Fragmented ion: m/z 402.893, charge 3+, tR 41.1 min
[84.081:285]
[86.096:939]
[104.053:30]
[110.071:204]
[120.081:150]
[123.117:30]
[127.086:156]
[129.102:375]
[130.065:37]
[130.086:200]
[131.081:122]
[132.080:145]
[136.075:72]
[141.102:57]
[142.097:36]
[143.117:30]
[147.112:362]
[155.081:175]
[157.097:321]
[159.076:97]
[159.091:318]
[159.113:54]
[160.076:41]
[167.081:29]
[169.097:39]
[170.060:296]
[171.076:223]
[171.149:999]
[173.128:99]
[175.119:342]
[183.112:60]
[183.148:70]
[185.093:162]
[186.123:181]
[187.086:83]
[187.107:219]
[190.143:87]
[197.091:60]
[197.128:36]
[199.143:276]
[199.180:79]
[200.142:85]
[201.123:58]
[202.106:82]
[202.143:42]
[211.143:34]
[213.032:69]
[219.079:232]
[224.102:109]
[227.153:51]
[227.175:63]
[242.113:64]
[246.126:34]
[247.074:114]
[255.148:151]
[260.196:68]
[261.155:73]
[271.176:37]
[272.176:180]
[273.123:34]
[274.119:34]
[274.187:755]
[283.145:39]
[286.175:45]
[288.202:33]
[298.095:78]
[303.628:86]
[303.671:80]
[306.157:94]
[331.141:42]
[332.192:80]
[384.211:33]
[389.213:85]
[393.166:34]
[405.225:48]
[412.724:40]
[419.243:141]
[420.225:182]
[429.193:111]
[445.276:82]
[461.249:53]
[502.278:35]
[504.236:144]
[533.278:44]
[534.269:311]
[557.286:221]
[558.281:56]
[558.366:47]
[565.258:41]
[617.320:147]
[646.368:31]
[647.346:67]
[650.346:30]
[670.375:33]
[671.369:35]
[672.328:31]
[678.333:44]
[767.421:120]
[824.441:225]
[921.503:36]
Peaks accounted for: y1 147.11 | y2 260.20 | y3 420.23 | y4 557.29 | y5 670.38 | y6 767.42 | y6 2+ 384.21 | y7 824.44 | y7 2+ 412.72 | y8 921.50 | y8 2+ 461.25 | b2 199.14 | b3 286.18 | y1-H2O 129.10 | y1-NH3 130.09 | y3-NH3 2+ 202.11 | a2 171.15 | int(SPG-H2O) 224.10 | int(SPG) 242.11 | int(GPLH) 405.23 | int(PGPLH) 502.28 | imm. K-NH3 84.08 | imm. L/I 86.10 | imm. H 110.07
Plausible peptides:
1. VVSPGPLHC(+57.02)LK (99%)
PTMs: carbamidomethylation on C9 | Theoretical neutral mass: 1205.6591 Da | Intensity explained: 39% | Bond coverage: 9 of 10 | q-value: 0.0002 | Source protein: Solute carrier family 25 member 36 (SLC25A36, Q96CQ1) | Order taken from the database: none

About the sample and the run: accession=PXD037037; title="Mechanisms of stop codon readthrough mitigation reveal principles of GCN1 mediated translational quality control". Species in the dataset: Caenorhabditis elegans and Homo sapiens. The enzyme used for digestion was trypsin. Note that the data were acquired on Q Exactive HF with HCD fragmentation.